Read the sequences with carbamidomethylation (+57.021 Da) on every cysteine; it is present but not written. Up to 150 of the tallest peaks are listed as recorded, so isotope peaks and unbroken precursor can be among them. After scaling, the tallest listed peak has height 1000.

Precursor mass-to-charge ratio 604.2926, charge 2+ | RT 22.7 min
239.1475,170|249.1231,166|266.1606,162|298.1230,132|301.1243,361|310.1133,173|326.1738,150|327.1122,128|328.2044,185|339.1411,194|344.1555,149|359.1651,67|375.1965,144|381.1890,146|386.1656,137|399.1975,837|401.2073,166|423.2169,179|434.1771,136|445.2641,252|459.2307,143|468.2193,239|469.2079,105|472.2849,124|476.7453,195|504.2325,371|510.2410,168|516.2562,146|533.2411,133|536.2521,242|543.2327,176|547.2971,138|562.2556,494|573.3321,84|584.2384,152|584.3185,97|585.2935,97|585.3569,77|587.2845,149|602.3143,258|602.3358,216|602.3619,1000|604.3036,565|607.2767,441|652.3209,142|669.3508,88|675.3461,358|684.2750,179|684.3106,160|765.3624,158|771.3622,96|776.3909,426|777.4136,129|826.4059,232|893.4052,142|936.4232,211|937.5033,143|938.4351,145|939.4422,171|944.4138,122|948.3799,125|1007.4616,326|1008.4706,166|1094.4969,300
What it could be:
1. ISACTLYHDK (0.99)
Elemental formula: C52H82N14O17S
Calculated monoisotopic mass: 1206.5703 Da
Precursor error: +0.3 ppm
Bond coverage: 7 of 9
Neutral mass: 1206.571 Da
Stretches of unproven order: H8-K10
Fragment matches:
399.20  y3
562.26  y4
675.35  y5
776.39  y6
936.42  y7
1007.46  y8
504.23  y8^2
1094.50  y9
533.24  b5
381.19  y3-H2O
1008.47  y8 iso1

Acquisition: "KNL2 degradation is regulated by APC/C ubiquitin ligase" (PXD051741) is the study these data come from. The sample was prepared from Arabidopsis thaliana. Sample details: extract: IgG bead affinity purification, in-gel tryptic digest. Protein digestion was performed with trypsin. Instrument | maXis.